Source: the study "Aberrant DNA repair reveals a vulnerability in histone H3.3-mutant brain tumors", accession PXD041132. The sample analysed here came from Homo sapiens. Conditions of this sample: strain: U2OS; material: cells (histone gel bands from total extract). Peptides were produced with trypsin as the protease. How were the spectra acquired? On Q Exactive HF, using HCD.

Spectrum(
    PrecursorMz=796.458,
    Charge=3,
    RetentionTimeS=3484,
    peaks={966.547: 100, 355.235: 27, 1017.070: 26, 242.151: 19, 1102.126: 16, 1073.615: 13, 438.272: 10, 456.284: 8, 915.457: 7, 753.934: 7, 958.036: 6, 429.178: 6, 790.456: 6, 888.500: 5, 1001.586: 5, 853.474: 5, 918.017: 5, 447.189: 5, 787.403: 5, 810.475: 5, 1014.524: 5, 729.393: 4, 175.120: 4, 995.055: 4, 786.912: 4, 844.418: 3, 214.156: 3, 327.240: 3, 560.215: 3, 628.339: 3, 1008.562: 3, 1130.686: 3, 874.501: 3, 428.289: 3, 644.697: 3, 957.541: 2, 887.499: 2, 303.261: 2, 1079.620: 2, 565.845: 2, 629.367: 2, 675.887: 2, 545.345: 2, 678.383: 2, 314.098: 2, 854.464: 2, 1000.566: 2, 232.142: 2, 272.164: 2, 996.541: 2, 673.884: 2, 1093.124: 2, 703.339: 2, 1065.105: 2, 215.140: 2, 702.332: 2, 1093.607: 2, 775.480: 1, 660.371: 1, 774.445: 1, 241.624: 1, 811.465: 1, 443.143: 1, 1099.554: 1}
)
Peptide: K[Propionyl]GLTPSQIGVILRDSHGVAQVR
Match confidence: 90%
Competing matches: none found
Modifications: propionylation on K1; Calculated monoisotopic mass: 2386.3445 Da; Share of listed intensity explained: 74%; Backbone bonds with an ion: 13 of 21; From protein: Small ribosomal subunit protein uS15 (RPS13, P62277); Protein positions: 43-64; Protein's organism: Homo sapiens; Residues whose order the peaks leave open: G9-V10, I11-D14, H16-V18, A19-V21
Matched peaks: [(175.120, "y1+"), (214.156, "a2+"), (215.140, "internal LT"), (242.151, "b2+"), (327.240, "a3+"), (355.235, "b3+"), (428.289, "a4+"), (438.272, "b4-H2O+"), (456.284, "b4+"), (675.887, "y12++"), (678.383, "y19+++"), (753.934, "y14++"), (790.456, "precursor-H2O+++"), (810.475, "y15++"), (811.465, "b15++"), (853.474, "y8+"), (874.501, "y16++"), (918.017, "y17++"), (957.541, "y18-H2O++"), (958.036, "b18++"), (966.547, "y18++"), (1008.562, "y19-NH3++"), (1017.070, "y19++"), (1065.105, "y20-NH3++"), (1073.615, "y20++"), (1093.124, "y21-H2O++"), (1093.607, "y21-NH3++"), (1102.126, "y21++")]